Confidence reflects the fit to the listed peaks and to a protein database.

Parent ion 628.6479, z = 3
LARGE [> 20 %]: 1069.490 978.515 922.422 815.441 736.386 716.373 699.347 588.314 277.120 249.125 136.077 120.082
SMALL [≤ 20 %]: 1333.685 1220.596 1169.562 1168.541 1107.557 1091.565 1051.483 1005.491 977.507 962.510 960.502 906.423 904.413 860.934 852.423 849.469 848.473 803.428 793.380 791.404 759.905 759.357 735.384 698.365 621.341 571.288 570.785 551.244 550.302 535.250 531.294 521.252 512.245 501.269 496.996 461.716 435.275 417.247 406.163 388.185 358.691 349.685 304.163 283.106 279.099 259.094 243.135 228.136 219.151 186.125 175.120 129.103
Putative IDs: {"YN[+0.9840]SGKLEEFVQGNLER": "99%"}
Mods: deamidation on N2
Elemental formula: C82H126N22O29
Precursor mass error: +8.4 ppm
Matched intensity: 77%
From protein: Coagulation factor IX (F9, P00740)
Residues: 47-62
Species: Homo sapiens
Residues whose order the peaks leave open: G4-K5
Ion assignments: 120.082 [immonium F], 136.077 [immonium Y], 175.120 [y(1)], 186.125 [internal GK], 228.136 [internal VQ], 243.135 [internal LE], 249.125 [internal EF-28], 259.094 [internal EE], 277.120 [internal EF], 279.099 [b(2)], 304.163 [y(2)], 349.685 [y(6)-18^2], 358.691 [y(6)^2], 388.185 [b(7)-18^2], 406.163 [internal EEF], 417.247 [y(3)], 461.716 [b(8)^2], 531.294 [y(4)], 535.250 [b(9)^2], 551.244 [b(5)], 571.288 [y(5)-17], 588.314 [y(5)], 698.365 [y(6)-18], 699.347 [y(6)-17], 716.373 [y(6)], 759.905 [y(13)^2], 793.380 [b(7)], 803.428 [y(14)^2], 815.441 [y(7)], 852.423 [y(15)-17^2], 860.934 [y(15)^2], 904.413 [b(8)-18], 922.422 [b(8)], 962.510 [y(8)], 1051.483 [b(9)-18], 1069.490 [b(9)], 1091.565 [y(9)], 1220.596 [y(10)], 1333.685 [y(11)]

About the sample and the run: The sample derives from Homo sapiens. The proteins had been digested by trypsin. Fragmentation mode: HCD.